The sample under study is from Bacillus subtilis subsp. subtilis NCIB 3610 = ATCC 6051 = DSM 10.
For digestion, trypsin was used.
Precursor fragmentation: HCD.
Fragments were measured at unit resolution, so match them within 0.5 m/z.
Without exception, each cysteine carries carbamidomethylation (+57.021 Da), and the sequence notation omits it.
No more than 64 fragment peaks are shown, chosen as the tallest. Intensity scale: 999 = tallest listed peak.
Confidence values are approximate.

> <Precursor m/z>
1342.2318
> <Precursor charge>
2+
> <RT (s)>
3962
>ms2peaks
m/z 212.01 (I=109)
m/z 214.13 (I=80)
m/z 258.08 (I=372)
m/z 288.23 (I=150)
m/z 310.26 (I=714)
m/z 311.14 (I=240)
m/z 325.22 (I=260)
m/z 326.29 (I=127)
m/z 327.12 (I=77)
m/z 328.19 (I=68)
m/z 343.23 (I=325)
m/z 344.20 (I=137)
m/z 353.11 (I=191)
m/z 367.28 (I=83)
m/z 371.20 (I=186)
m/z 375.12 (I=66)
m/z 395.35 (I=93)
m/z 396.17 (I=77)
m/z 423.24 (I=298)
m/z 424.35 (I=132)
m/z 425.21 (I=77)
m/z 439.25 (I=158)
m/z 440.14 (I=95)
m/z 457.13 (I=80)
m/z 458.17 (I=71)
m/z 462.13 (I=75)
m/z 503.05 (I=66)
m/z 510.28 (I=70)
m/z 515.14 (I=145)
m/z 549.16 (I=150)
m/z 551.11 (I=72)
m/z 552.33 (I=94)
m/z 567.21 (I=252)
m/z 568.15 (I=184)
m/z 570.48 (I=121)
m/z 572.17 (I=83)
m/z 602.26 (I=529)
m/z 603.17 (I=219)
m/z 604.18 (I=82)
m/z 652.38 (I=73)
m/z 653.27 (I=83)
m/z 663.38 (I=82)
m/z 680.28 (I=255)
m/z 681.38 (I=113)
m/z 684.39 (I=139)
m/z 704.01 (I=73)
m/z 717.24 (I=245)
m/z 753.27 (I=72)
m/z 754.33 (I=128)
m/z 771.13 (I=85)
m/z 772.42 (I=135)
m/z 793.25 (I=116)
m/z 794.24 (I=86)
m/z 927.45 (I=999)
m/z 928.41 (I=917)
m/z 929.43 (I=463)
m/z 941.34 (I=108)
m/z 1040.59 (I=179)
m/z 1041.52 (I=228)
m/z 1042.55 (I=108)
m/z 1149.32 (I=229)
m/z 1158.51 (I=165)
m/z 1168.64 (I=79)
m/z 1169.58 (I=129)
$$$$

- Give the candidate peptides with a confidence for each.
  1. EAGIPVILFNSPYNQLPIDSNIIR [almost certain, 99%]

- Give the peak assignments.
  927.45 y8; 602.26 y5; 258.08 b3; 343.23 a4; 680.28 b7; 567.21 b6; 717.24 y6; 603.17 y5 13C; 353.11 b4-H2O; 371.20 b4; 1040.59 y9; 288.23 y2; 549.16 b6-H2O; 515.14 y4; 793.25 b8; 681.38 b7 13C; 1168.64 y10; 652.38 a7

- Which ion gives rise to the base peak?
  m/z 927.45, ion y8, the last 8 residues (PIDSNIIR), charge 1+.

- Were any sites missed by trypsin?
  It has none.

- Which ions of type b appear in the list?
  b3, b4, b6, b7 and b8.

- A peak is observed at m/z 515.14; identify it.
  The peak at m/z 515.14 comes from y4, that is, the last 4 residues (NIIR), charge 1+.